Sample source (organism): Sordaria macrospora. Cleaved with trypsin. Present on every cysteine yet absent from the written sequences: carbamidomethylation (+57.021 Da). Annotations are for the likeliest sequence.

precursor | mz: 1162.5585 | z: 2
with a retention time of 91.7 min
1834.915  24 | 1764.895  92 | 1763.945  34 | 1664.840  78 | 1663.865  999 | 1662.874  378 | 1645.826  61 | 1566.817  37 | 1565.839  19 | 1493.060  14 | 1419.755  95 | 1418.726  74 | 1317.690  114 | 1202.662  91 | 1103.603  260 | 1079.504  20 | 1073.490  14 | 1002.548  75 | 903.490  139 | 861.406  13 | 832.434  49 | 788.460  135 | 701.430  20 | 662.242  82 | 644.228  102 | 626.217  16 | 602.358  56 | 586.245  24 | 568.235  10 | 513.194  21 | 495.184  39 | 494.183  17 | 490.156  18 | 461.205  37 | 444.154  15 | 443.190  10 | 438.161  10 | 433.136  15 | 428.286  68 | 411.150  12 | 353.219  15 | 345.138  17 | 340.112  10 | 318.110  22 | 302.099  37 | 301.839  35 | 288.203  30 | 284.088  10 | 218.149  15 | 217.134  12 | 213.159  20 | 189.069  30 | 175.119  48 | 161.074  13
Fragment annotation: [(175.119, "y1 +R"), (288.203, "y2 +L"), (602.358, "y5 +SNL"), (701.430, "y6 +V"), (788.460, "y7 +S"), (903.490, "y8 +D"), (1002.548, "y9 +V"), (1103.603, "y10 +T"), (1202.662, "y11 +V"), (1317.690, "y12 +D"), (1418.726, "y13 +T"), (1565.839, "y14 +F"), (1662.874, "y15 +P"), (1763.945, "y16 +T"), (189.069, "b2 +GM"), (318.110, "b3 +E"), (490.156, "b5 +GD"), (662.242, "b7 +AT"), (1645.826, "y15-NH3"), (644.228, "b7-H2O"), (161.074, "a2"), (284.088, "int EGD-H2O"), (302.099, "int EGD"), (345.138, "int GDAT"), (433.136, "int MEGD"), (461.205, "int PFTD")]
Best candidate: GMEGDATPFTDVTVDSVSNLLR (0.99)
Molecular formula: C98H158N26O37S; Monoisotopic mass: 2323.1002 Da; Mass error: +1.0 ppm; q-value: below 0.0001; Stretches of unproven order: G1-M2, G4-D5, S18-L20